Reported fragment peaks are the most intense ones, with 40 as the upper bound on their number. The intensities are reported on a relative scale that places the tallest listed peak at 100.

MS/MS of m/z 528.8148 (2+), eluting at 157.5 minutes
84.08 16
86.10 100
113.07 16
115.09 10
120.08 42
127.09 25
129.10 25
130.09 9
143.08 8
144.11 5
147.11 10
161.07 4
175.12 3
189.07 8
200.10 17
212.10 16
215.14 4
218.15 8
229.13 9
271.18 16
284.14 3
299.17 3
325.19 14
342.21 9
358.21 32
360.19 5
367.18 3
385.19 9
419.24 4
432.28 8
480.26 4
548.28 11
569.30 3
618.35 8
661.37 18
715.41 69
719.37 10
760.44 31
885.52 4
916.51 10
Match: (carb)-KGLPWTLAK (0.98)
PTMs: carbamylation on the N-terminus; Precursor mass error: +2.2 ppm; Matched intensity: 60%; Backbone bonds with an ion: 7 of 8; Neutral mass: 1055.615 Da
Interpreted peaks:
84.08 16 imm K-17
86.10 100 imm L/I
113.07 16 ?
115.09 10 ?
120.08 42 ?
127.09 25 ?
129.10 25 y(1)-18
130.09 9 y(1)-17
143.08 8 ?
144.11 5 a(1)
147.11 10 y(1)
161.07 4 ?
175.12 3 ?
189.07 8 ?
200.10 17 ?
212.10 16 b(2)-17
215.14 4 int TL
218.15 8 y(2)
229.13 9 b(2)
271.18 16 ?
284.14 3 int PW
299.17 3 ?
325.19 14 b(3)-17
342.21 9 b(3)
358.21 32 y(6)^2
360.19 5 ?
367.18 3 int PWT-18
385.19 9 int PWT
419.24 4 ?
432.28 8 y(4)
480.26 4 ?
548.28 11 ?
569.30 3 int PWTLA
618.35 8 y(5)
661.37 18 ?
715.41 69 y(6)
719.37 10 ?
760.44 31 ?
885.52 4 y(8)
916.51 10 ?

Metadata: The sample was taken from Homo sapiens. Recorded for this sample: strain: LoVo. The proteins were cleaved with trypsin. How were the ions fragmented? By HCD.